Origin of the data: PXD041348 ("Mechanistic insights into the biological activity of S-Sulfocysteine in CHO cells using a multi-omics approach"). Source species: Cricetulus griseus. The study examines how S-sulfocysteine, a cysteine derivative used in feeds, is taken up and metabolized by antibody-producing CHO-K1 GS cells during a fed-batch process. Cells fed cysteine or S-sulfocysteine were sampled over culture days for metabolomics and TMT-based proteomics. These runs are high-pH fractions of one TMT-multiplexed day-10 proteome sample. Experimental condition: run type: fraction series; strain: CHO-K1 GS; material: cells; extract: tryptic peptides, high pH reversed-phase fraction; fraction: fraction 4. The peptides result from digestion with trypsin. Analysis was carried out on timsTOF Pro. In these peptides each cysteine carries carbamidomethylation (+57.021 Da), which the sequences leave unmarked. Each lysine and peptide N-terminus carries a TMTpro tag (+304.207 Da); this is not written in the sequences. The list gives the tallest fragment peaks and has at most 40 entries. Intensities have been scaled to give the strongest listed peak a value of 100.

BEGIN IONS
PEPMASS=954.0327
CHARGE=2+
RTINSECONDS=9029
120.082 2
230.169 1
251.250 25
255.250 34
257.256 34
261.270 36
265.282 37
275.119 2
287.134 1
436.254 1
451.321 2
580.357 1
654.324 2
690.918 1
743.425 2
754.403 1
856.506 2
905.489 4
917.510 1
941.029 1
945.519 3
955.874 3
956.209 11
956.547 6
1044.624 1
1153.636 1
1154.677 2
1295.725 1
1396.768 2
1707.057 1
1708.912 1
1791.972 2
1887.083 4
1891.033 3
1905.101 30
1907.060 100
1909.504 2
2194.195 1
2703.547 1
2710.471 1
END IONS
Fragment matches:
451.321,y(1) +K
580.357,y(2) +E
743.425,y(3) +Y
856.506,y(4) +L
1154.677,y(7) +ANL
436.254,b(1) +M
654.324,b(3) +SM
945.519,precursor-NH3^2+
1907.060,precursor
Proposed peptides:
1) MSMVANLLYEK - 90%
Modifications: only the fixed ones
Calculated monoisotopic mass: 1906.0553 Da
Error: -2.3 ppm
Matched intensity: 31%
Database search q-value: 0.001
Termini: one end was not made by the enzyme